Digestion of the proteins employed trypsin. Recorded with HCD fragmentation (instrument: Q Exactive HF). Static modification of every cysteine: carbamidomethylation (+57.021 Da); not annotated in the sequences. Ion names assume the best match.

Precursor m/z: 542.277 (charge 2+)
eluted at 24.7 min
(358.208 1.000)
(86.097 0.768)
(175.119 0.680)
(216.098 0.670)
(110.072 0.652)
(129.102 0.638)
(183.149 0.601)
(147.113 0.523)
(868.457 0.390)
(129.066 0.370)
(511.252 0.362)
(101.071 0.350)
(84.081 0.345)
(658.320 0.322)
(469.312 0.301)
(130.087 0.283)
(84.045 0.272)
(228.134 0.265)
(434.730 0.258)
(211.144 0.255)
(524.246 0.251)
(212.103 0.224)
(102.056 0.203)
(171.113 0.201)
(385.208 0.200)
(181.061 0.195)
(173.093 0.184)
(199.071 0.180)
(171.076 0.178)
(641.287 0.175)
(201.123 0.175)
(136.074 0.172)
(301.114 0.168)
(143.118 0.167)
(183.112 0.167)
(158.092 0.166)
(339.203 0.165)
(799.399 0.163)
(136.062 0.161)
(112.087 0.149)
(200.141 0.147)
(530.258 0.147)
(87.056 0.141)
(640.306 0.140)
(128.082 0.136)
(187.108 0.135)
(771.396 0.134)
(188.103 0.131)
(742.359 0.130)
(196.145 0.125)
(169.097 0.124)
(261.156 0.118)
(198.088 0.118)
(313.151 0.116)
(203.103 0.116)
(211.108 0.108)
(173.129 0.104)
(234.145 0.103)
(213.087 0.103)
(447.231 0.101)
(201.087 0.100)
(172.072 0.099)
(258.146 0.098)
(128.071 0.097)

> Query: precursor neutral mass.
Evaluating 2 × (m/z − 1.00728) gives 1082.539 Da.

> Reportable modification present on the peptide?
No, none.

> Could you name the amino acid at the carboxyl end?
Lysine, i.e. K.

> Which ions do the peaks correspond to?
147.11 (y1), 261.16 (y2), 358.21 (y3), 530.26 (y5), 658.32 (y6), 771.40 (y7), 868.46 (y8), 434.73 (y8(2+)), 216.10 (b2), 313.15 (b3), 129.10 (y1-H2O), 130.09 (y1-NH3), 640.31 (y6-H2O), 641.29 (y6-NH3), 198.09 (b2-H2O), 199.07 (b2-NH3), 188.10 (a2), 301.11 (int. QGD), 339.20 (int. PIQ), 511.25 (int. PIQGD), 84.05 (imm(Q-NH3)), 84.08 (imm(K-NH3)), 86.10 (imm(L/I)), 87.06 (imm(N)), 101.07 (imm(Q))

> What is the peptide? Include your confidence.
{"TNPIQGDPNK": "99%"}

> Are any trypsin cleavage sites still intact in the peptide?
Missed cleavages: none.

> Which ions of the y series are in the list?
y1, y2, y3, y5, y6, y7 and y8.